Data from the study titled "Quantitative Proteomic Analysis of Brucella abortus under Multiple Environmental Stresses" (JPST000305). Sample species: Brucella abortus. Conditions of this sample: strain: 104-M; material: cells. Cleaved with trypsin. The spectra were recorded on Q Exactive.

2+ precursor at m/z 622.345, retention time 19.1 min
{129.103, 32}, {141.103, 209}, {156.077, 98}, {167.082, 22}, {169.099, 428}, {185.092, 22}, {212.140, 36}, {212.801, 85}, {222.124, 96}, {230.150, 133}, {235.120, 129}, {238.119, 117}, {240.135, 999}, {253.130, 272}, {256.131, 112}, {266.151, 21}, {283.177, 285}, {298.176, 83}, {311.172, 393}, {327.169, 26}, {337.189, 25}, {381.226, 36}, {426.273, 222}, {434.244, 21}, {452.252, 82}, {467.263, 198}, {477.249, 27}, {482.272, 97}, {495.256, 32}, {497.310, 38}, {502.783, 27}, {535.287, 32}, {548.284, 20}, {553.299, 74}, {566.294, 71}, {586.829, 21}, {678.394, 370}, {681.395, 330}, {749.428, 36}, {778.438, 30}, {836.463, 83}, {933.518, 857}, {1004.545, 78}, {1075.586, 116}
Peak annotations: a2 141.103 | y1 156.077 | internal PS-H2O 167.082 | b2 169.099 | internal PS 185.092 | a3 212.140 | b3-H2O 222.124 | internal TK 230.150 | y2-H2O 235.120 | internal APS-H2O 238.119 | b3 240.135 | y2 253.130 | internal APS 256.131 | a4 283.177 | internal PVT 298.176 | b4 311.172 | internal AAPS 327.169 | internal PAAP 337.189 | y3 381.226 | internal PVTK 426.273 | internal PSAPV 452.252 | y9++ 467.263 | b6-H2O 477.249 | y4 482.272 | b6 495.256 | y10++ 502.783 | b7-H2O 548.284 | internal PSAPVT 553.299 | b7 566.294 | y12++ 586.829 | y6 678.394 | y7 749.428 | y8 836.463 | y9 933.518 | y10 1004.545 | y11 1075.586
Top hit: APAAPSAPVTKPH - 99%
PTMs: none
Bond coverage: 11 of 12
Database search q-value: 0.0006
Organism: Brucella abortus
Cleavage: one end was not made by the enzyme